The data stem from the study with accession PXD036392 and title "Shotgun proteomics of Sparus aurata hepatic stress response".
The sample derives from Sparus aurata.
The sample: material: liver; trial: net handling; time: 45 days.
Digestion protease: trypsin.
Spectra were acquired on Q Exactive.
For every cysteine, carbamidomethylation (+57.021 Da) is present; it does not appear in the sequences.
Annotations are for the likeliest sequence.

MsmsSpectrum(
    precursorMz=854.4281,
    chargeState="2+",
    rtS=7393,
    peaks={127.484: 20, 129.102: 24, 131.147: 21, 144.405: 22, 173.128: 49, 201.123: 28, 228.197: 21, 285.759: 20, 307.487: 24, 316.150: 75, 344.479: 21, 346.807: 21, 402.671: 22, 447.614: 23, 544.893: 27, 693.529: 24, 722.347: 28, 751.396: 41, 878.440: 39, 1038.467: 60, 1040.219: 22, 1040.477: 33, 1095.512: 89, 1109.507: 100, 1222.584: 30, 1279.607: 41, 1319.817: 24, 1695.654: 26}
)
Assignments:
722.347,y6
878.440,y8
1038.467,y9
1109.507,y10
1222.584,y11
1279.607,y12
201.123,b2
316.150,b3
173.128,a2
Candidate: SIDLGLACGVESMSLR (99%)
Modified residues: only the fixed ones
Molecular formula: C70H122N20O25S2
Precursor error: +5.0 ppm
Intensity explained: 46%
Backbone bonds with an ion: 8 of 15
Source protein: Acetyl-CoA acyltransferase 1 (ACAA1, A0A671VMM4)
Residues: 139-154
Residues whose order the peaks leave open: S1-I2, G9-V10, E11-R16